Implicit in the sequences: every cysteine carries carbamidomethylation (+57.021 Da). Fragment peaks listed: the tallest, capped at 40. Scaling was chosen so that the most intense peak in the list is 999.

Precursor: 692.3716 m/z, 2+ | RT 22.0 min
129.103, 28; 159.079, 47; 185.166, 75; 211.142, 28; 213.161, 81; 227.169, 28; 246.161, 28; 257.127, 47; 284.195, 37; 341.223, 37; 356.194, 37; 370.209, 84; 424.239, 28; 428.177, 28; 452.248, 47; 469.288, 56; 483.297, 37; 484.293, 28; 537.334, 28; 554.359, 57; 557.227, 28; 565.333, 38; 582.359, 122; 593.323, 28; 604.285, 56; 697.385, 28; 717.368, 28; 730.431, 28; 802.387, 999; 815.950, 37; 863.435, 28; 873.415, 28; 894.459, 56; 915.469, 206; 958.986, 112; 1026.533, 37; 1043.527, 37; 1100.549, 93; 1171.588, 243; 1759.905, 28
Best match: LVAGQIPTGWDAR - confident, 99%
Modifications: none
Monoisotopic mass: 1382.7306 Da
Explained intensity: 72%
Cleavages seen: 6 of 12
Order taken from the database: L1-V2, P7-T8, G9-R13
Explained peaks: 802.387 (y7); 1171.588 (y11); 915.469 (y8); 582.359 (b6); 1100.549 (y10); 370.209 (internal AGQI); 213.161 (b2); 185.166 (a2); 604.285 (y5); 257.127 (internal AGQ); 452.248 (b5-NH3); 565.333 (b6-NH3); 284.195 (b3); 341.223 (b4); 356.194 (internal VAGQ); 1043.527 (y9)

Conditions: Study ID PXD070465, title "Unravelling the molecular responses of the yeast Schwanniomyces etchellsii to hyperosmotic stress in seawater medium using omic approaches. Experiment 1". Schwanniomyces etchellsii was grown in freshwater-based (YPD) or seawater-based (SW-YPD) medium and sampled at different growth stages. Proteomes were compared to find molecular features behind its halotolerance. Conditions of this sample: organism: Schwanniomyces etchellsii; strain: CECT 11406; material: yeast cells. The digestion used trypsin. For these measurements the instrument was TripleTOF 6600+.